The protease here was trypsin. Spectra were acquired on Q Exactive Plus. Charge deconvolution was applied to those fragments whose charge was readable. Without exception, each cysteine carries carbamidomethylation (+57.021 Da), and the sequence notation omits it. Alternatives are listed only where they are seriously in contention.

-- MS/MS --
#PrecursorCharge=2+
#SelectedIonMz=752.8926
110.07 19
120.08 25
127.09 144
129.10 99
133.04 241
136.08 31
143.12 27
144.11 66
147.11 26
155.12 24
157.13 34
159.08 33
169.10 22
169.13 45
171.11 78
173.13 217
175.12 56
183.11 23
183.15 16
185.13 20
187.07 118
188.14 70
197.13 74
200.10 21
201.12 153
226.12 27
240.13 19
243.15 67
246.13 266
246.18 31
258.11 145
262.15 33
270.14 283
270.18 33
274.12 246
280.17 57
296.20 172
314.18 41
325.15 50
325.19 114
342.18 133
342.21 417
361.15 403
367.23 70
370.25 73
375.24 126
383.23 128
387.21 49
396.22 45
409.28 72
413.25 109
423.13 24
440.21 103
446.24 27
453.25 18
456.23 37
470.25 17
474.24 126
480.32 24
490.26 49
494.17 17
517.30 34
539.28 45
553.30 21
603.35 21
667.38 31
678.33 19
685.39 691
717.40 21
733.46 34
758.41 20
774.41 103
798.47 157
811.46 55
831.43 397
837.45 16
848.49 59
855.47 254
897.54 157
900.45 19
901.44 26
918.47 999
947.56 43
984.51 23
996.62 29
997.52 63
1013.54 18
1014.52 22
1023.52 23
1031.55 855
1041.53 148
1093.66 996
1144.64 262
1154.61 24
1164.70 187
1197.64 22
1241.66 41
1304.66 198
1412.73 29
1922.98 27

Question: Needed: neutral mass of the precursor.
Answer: 1503.771 Da, obtained as 2 × (m/z − 1.00728).

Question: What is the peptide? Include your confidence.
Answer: TVCIISGGNIDLSR
Confidence: 99%
Runners-up: nothing close

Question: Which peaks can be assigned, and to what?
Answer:
immonium C(cam)	133.04
a2	173.13
y1	175.12
b2-H2O	183.11
b2	201.12
y2	262.15
int. GGNI	342.18
b3	361.15
y3	375.24
int. CII	387.21
a4	446.24
b4-H2O	456.23
b4	474.24
y4	490.26
y5	603.35
y6	717.40
y7	774.41
y8	831.43
y9-H2O	900.45
y9-NH3	901.44
y9	918.47
y10-H2O	1013.54
y10-NH3	1014.52
y10	1031.55
y11	1144.64
y12	1304.66

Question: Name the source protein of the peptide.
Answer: L-threonine dehydratase catabolic TdcB (tdcB, A0A427KR80), residues 306 to 319 (not unique: other genes encoding it, 6).

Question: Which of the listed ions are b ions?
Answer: b2, b3 and b4.

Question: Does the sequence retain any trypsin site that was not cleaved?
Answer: No missed sites.

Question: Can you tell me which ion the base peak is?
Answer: mz=918.47; ion=y9; description=the last 9 residues (SGGNIDLSR), charge 1+